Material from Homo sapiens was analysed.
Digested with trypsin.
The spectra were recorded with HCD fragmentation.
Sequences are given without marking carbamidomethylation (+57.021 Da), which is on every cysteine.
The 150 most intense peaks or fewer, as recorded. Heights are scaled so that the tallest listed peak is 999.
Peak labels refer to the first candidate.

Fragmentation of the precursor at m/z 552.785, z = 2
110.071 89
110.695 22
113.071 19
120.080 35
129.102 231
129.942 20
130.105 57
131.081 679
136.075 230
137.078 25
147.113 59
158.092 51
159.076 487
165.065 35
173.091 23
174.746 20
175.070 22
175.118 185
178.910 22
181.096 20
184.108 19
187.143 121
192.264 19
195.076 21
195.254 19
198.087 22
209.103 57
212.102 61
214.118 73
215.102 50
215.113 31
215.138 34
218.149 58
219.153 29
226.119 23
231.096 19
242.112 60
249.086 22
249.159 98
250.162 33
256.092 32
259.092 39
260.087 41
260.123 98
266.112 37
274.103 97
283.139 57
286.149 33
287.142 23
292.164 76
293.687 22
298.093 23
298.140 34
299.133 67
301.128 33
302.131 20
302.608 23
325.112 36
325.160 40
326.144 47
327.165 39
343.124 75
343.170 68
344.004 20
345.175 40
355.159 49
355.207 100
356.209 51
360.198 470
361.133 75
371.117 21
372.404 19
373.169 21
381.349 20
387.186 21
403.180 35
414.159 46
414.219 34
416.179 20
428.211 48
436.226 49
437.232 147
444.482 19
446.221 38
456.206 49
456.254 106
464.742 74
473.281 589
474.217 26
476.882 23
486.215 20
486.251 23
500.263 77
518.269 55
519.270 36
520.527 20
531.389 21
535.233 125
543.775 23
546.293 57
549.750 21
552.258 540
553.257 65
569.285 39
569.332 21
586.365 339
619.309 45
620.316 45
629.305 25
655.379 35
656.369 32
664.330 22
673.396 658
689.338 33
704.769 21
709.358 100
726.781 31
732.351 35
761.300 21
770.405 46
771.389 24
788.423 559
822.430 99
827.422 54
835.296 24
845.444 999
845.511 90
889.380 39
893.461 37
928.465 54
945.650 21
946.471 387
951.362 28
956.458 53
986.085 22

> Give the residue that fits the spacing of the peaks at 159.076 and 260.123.
It works out to 101.047, which fits threonine (T) (residue mass 101.048).

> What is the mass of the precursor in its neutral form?
Result 1103.555 Da; calc: (m/z − 1.00728) × 2.

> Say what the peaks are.
131.081 = a(2), 158.092 = y(1)-17, 159.076 = b(2), 173.091 = internal AT, 175.118 = y(1), 242.112 = b(3)-18, 256.092 = internal TGN[Deamidated]-18, 260.087 = internal GN[Deamidated]S, 260.123 = b(3), 274.103 = internal TGN[Deamidated], 286.149 = y(2)-17, 293.687 = y(5)^2+, 299.133 = b(4)-18, 343.170 = y(3)-17, 360.198 = y(3), 361.133 = internal TGN[Deamidated]S, 373.169 = internal GN[Deamidated]SI, 414.159 = b(5)-18, 414.219 = y(8)-18^2+, 456.254 = y(4)-17, 464.742 = y(9)-18^2+, 473.281 = y(4), 500.263 = y(10)-18^2+, 543.775 = parent-18^2+, 586.365 = y(5), 656.369 = y(6)-17, 673.396 = y(6), 771.389 = y(7)-17, 788.423 = y(7), 845.444 = y(8)

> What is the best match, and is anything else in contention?
SATGN[Deamidated]SILGQR
Confidence: very high
Runners-up: -

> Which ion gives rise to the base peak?
Identity of m/z 845.444: y(8) - the last 8 residues (GNSILGQR), charge 1+.

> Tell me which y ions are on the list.
y1, y3, y4, y5, y6, y7 and y8.

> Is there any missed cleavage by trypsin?
No missed cleavages.